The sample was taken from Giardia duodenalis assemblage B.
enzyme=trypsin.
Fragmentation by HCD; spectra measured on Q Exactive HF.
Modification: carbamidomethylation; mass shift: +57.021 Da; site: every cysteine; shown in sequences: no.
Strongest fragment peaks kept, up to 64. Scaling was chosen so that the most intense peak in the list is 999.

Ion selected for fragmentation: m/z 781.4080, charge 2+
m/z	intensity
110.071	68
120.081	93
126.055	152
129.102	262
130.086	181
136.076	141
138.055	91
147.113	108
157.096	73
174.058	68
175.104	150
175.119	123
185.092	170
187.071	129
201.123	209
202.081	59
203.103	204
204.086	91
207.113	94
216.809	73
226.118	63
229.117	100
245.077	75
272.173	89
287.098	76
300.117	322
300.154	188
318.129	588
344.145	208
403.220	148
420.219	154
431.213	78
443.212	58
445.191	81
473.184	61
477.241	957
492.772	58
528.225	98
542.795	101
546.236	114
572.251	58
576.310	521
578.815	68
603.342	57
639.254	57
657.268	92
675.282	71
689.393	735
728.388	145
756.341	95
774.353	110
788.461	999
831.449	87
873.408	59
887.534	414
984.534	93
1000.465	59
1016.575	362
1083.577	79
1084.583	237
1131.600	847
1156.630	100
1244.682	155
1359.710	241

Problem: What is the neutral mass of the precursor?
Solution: Taking the proton mass 1.00728 off the m/z and then multiplying by 2 gives 1560.801 Da.

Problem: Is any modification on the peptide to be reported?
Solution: Nope.

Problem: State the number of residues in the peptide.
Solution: It has 15 residues.

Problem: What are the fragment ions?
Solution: y1 +R (175.119), y4 +GST (420.219), y5 +G (477.241), y6 +V (576.310), y7 +L (689.393), y8 +V (788.461), y9 +V (887.534), y10 +E (1016.575), y11 +D (1131.600), y12 +I (1244.682), y13 +D (1359.710), b2 +TT (203.103), b3 +D (318.129), b4 +I (431.213), b5 +D (546.236), b6 +E (675.282), b7 +V (774.353), b2-H2O (185.092), b3-H2O (300.117), b5-H2O (528.225), b6-H2O (657.268), b7-H2O (756.341), a4 (403.220), int(VG-CO) (129.102), int(VG) (157.096), int(DI-CO) (201.123), int(GGS) (202.081), int(DI) (229.117), int(DE) (245.077), int(DID) (344.145), int(DEVV) (443.212), int(TDID) (445.191), int(DIDE) (473.184)

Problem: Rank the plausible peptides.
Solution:
#1 TTDIDEVVLVGGSTR	firm

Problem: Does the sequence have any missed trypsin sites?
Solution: None were missed.

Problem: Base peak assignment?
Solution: m/z 788.461 is due to y8, that is, the last 8 residues (VLVGGSTR), charge 1+.

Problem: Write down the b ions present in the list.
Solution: b2, b3, b4, b5, b6 and b7.

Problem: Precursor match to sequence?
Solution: m/z (calc) = 781.4070; error = +1.2 ppm.